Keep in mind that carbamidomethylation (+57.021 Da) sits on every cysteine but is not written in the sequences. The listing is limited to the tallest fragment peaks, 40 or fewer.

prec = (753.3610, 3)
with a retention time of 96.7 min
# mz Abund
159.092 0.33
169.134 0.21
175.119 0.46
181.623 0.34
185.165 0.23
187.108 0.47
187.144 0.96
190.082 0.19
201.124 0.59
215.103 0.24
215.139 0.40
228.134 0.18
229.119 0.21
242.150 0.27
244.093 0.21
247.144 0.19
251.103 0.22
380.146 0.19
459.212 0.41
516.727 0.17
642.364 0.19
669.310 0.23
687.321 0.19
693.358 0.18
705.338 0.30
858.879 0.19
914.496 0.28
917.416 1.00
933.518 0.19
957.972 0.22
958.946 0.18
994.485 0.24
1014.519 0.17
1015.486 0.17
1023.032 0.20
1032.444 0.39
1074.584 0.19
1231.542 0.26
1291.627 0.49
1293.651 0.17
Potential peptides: {"DVEETLLQVAQDPDCGDVVR": "high"}
PTMs: only the fixed ones
Monoisotopic mass: 2257.0532 Da
Share of listed intensity explained: 36%
Backbone bonds with an ion: 8 of 19
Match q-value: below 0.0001
From protein: Phosphatidate cytidylyltransferase, mitochondrial (Tamm41, G3HVG5)
Protein positions: 271-290
Species: Cricetulus griseus
Observed mass: 2257.061 Da
Residues whose order the peaks leave open: D1-V2, E4-L6, L7-V9, A10-Q11, P13-D14, C15-V19
Explained peaks: 175.119 y1+, 187.108 a2+, 215.103 b2+, 459.212 y8++, 516.727 y9++, 669.310 b6-H2O+, 687.321 b6+, 705.338 y6+, 917.416 y8+, 957.972 y17++, 1032.444 y9+, 1231.542 y11+

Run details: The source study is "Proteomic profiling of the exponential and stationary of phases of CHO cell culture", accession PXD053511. Origin (species): Cricetulus griseus. Recorded for this sample: strain: CHO-K1GS (non-antibody producing); material: cell pellet; medium: CD FortiCHO with 4 mM L-glutamine; treatment: cycloheximide before harvest; dose: 100 µg/ml for 5 min; time: 96 h (exponential phase). Proteins were cut into peptides with trypsin. Instrument and fragmentation method: Orbitrap Eclipse, HCD.